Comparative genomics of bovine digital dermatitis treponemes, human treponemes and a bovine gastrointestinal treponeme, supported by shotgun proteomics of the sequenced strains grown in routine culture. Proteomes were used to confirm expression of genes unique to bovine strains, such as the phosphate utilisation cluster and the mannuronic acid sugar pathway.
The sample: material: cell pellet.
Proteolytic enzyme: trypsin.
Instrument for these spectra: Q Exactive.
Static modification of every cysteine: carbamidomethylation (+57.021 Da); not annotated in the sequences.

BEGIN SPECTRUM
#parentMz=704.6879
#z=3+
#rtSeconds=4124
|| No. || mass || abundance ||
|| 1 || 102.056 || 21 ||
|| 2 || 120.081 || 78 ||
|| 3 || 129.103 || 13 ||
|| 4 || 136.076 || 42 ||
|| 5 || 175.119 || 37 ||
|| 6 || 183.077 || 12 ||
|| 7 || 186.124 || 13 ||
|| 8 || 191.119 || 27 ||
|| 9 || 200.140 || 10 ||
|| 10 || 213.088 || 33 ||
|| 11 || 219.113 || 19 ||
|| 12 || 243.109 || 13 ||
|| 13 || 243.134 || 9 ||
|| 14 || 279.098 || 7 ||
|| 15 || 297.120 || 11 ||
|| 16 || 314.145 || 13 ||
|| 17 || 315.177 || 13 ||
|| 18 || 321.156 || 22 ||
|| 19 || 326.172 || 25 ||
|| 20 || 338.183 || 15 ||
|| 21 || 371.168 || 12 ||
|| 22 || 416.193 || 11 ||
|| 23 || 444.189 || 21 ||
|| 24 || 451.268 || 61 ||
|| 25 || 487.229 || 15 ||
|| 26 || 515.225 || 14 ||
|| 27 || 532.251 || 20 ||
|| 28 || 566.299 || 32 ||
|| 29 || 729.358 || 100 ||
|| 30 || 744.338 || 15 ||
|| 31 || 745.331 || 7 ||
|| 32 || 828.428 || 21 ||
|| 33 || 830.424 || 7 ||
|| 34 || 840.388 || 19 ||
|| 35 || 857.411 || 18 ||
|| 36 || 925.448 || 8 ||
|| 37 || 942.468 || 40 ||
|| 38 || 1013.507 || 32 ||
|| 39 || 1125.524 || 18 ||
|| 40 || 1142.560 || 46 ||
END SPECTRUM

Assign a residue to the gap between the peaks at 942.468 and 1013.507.
A difference of 71.039 is observed; it matches alanine (A), residue mass 71.037.

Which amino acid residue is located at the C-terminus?
It is arginine (R).

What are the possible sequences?
1) FAAGNAPDLIEANVYDIYR: 0.99

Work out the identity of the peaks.
immonium E = 102.056, immonium F = 120.081, immonium Y = 136.076, y1 = 175.119, a2 = 191.119, internal-PD = 213.088, b2 = 219.113, internal-AGN = 243.109, internal-IE = 243.134, internal-YD = 279.098, internal-AAGN = 314.145, y2-17 = 321.156, internal-PDL = 326.172, y2 = 338.183, b5-17 = 444.189, y3 = 451.268, b6-17 = 515.225, b6 = 532.251, y4 = 566.299, y5 = 729.358, b8 = 744.338, y6 = 828.428, b9-17 = 840.388, b9 = 857.411, y7-17 = 925.448, y7 = 942.468, y8 = 1013.507, y9-17 = 1125.524, y9 = 1142.560

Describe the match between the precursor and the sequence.
Expected m/z 704.6847; deviation +4.5 ppm.